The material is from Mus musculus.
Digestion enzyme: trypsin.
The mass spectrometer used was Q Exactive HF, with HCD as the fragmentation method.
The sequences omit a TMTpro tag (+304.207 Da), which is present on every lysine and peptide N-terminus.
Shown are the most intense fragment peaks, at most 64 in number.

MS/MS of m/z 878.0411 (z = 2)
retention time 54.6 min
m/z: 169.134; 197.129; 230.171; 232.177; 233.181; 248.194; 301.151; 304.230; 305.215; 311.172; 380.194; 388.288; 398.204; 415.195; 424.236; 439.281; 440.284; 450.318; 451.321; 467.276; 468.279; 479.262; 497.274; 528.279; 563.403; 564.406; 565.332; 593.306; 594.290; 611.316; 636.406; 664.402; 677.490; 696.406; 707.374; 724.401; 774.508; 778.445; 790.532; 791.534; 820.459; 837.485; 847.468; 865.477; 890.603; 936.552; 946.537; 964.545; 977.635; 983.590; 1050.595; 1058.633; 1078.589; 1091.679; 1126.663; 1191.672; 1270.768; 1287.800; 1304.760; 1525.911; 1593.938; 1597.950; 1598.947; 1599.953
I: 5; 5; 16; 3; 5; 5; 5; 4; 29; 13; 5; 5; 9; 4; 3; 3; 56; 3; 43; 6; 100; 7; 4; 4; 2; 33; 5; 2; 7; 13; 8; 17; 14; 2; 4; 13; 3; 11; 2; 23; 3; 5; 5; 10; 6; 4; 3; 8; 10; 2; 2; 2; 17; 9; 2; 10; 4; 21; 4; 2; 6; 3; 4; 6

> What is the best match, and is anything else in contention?
YPVNSVNILK
Reliability: very high, 99%
Competing matches: nothing close

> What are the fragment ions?
468.279 is b1, 440.284 is a1, 451.321 is y1, 564.406 is y2, 305.215 is tag ion, 791.534 is y4, 1287.800 is y9, 664.402 is b3, 1078.589 is b7, 677.490 is y3, 611.316 is internal-PVNSVN, 311.172 is internal-PVN, 778.445 is b4, 865.477 is b5, 1191.672 is b8, 977.635 is y6, 1091.679 is y7, 398.204 is internal-PVNS, 964.545 is b6, 636.406 is a3, 890.603 is y5, 197.129 is internal-PV, 169.134 is internal-PV-28, 565.332 is b2, 847.468 is b5-18, 837.485 is a5, 301.151 is internal-VNS, 1304.760 is b9, 497.274 is internal-PVNSV, 1270.768 is y9-17, 936.552 is a6, 415.195 is internal-NSVN, 774.508 is y4-17, 946.537 is b6-18, 1050.595 is a7

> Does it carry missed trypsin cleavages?
None present.

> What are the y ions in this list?
y1, y2, y3, y4, y5, y6, y7 and y9.

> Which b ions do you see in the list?
b1, b2, b3, b4, b5, b6, b7, b8 and b9.

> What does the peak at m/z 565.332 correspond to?
m/z: 565.332 | Ion: b2 | Description: the first 2 residues (YP), charge 1+